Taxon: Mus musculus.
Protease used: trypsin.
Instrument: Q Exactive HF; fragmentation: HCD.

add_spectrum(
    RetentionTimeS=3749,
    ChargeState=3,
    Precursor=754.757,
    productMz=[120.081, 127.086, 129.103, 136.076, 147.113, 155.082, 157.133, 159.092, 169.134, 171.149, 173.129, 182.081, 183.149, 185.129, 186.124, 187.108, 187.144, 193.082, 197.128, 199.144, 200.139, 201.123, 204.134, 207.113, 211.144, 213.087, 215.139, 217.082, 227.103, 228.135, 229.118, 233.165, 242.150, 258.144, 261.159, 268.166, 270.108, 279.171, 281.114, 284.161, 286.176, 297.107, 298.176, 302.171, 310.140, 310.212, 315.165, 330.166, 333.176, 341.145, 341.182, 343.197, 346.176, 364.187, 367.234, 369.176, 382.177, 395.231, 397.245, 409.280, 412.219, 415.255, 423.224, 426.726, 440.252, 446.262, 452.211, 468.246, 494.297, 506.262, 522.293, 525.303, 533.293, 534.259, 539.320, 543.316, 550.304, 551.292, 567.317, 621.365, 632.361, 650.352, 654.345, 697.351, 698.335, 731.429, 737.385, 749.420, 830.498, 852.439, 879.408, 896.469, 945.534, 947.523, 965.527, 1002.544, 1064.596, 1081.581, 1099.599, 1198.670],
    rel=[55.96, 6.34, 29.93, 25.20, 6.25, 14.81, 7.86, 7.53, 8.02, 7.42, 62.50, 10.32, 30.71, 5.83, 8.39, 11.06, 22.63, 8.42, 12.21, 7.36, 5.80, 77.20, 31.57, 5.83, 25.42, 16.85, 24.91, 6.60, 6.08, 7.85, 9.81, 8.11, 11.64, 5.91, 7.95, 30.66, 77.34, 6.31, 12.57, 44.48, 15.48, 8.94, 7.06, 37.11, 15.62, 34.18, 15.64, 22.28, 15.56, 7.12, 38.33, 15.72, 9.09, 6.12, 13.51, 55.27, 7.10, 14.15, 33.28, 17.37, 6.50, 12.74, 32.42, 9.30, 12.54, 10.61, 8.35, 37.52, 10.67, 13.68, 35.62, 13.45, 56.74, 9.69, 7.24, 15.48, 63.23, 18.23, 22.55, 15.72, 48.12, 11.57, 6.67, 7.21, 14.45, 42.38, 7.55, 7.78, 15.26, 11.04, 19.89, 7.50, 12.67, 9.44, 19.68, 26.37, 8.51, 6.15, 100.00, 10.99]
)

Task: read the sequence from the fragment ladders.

Taking the precursor at m/z 754.757 with its charge of 3+, we get a neutral mass of 2261.249 Da.

y series, C-terminal end first, starting from the mass of water plus a proton (19.018):
y1 147.113: +128.095 = K
y2 204.134: +57.021 = G
y3 333.176: +129.042 = E
y4 446.262: +113.086 = L/I
y5 533.293: +87.031 = S
y6 632.361: +99.068 = V
y7 731.429: +99.068 = V
y8 830.498: +99.069 = V
y9 945.534: +115.036 = D
y10 1002.544: +57.010 = G
y11 1099.599: +97.055 = P
y12 1198.670: +99.071 = V
Beyond the last y ion, up to the whole peptide (MH+): 1063.59 = a stretch of undetermined residues

The b series goes from the N-terminus, and its starting value is a proton (1.007):
b2 201.123: +200.116 = maybe L/I + S, or T + V; order not shown
b3 302.171: +101.048 = T
b4 415.255: +113.084 = L/I
b5 543.316: +128.061 = Q
b ion 852.439: +309.123 = a stretch of undetermined residues
b ion 965.527: +113.088 = L/I
b ion 1064.596: +99.069 = V

From these steps alone: <gap 200.116>TLQ<gap 309.123>LVVPGDVVVSLEGK. Each L may be isoleucine.

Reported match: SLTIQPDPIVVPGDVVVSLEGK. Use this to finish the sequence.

200.116: SL, 200.116 by calculation
309.123: PDP, 309.132 by calculation
The whole peptide comes to 2261.252 Da, against 2261.249 measured.

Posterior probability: 99%
Annotation:
127.09 → internal PG-CO
129.10 → y1-H2O
147.11 → y1
155.08 → internal PG
169.13 → internal VP-CO
171.15 → internal VV-CO
173.13 → a2
183.15 → internal PI-CO
186.12 → y2-H2O
187.11 → y2-NH3
187.14 → internal LT-CO
197.13 → internal VP
199.14 → internal VV
201.12 → b2
204.13 → y2
211.14 → internal PI
213.09 → internal PD
215.14 → internal LT
242.15 → internal IQ
258.14 → y5-H2O++
268.17 → internal VVS-H2O
270.11 → internal PGD
284.16 → b3-H2O
286.18 → internal VVS
302.17 → b3
310.14 → internal PDP
310.21 → internal PIV
315.17 → y3-H2O
330.17 → internal SLE
333.18 → y3
341.15 → internal QPD
343.20 → internal TIQ
369.18 → internal VPGD
397.25 → b4-H2O
409.28 → internal PIVV
415.26 → b4
423.22 → internal PDPI
440.25 → internal TIQP
446.26 → y4
468.25 → internal PGDVV
522.29 → internal PDPIV
525.30 → b5-H2O
533.29 → y5
543.32 → b5
550.30 → y11++
567.32 → internal PGDVVV
621.37 → internal PDPIVV
632.36 → y6
731.43 → y7
737.39 → b7-H2O
830.50 → y8
852.44 → b8
945.53 → y9
947.52 → b9-H2O
965.53 → b9
1002.54 → y10
1064.60 → b10
1081.58 → y11-H2O
1099.60 → y11
1198.67 → y12